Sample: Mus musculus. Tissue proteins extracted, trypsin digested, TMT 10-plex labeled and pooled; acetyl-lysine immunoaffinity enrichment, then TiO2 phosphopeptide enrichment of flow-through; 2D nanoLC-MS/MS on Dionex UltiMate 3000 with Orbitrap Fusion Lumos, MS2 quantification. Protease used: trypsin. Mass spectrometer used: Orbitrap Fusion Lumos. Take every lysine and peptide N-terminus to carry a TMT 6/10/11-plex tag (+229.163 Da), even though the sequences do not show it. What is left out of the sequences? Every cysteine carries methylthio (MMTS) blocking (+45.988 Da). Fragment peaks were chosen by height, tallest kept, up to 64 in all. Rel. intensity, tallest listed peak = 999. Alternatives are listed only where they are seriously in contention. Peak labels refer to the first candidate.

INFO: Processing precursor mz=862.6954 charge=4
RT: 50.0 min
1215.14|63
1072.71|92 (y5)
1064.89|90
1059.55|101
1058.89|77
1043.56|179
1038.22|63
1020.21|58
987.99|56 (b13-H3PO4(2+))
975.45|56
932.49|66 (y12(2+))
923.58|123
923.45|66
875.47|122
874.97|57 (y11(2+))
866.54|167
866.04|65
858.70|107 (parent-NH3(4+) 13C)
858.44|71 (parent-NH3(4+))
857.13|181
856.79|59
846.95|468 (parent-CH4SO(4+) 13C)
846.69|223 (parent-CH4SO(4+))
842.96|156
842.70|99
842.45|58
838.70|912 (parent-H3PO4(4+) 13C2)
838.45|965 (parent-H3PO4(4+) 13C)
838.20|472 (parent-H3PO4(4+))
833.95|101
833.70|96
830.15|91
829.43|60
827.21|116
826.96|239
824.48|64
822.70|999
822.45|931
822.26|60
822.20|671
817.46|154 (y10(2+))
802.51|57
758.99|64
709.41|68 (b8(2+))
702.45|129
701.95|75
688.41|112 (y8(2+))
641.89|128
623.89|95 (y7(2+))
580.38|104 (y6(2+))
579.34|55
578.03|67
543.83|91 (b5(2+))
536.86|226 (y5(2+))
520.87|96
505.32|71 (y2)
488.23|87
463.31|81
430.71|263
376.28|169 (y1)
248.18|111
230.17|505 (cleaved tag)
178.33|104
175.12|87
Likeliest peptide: QEIKEM[+15.9949]LAS[+79.9663]DDEEESSPKIEK (99%)
Modifications: oxidation on M6 and phosphorylation on S9 | Chemical formula: C133[13C]16H248N29[15N]4O54PS | Precursor error: -0.8 ppm | Share of listed intensity explained: 43% | Backbone bonds with an ion: 11 of 20 | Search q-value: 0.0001 | Precursor neutral mass: 3446.752 Da